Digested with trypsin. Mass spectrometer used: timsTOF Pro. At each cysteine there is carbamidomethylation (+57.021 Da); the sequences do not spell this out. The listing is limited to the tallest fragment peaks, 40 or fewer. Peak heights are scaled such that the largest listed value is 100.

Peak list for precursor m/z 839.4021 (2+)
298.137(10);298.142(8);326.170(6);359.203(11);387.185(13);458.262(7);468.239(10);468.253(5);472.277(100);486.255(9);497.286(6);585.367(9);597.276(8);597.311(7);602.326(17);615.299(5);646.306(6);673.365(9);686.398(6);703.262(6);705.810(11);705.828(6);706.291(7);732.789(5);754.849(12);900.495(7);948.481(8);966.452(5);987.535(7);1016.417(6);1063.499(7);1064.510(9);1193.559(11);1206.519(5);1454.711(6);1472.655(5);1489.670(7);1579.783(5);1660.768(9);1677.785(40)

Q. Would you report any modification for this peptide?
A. Yes, the peptide carries oxidation on M9.

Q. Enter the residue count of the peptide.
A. It contains 15 residues.

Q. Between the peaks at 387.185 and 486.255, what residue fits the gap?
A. The step is 99.070; valine (V) has residue mass 99.068 and matches it.

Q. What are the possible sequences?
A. GLDTVEDDM(+15.99)TLPLDK
Est. probability: 0.99
Close rivals: none found

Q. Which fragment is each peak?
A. 326.170: internal PLD, 387.185: b4, 458.262: a5, 468.239: b5-H2O, 472.277: y4, 486.255: b5, 585.367: y5, 615.299: b6, 646.306: y11(2+), 686.398: y6, 948.481: y8, 1063.499: y9, 1064.510: y9 13C, 1206.519: b11, 1489.670: y13-H2O, 1677.785: precursor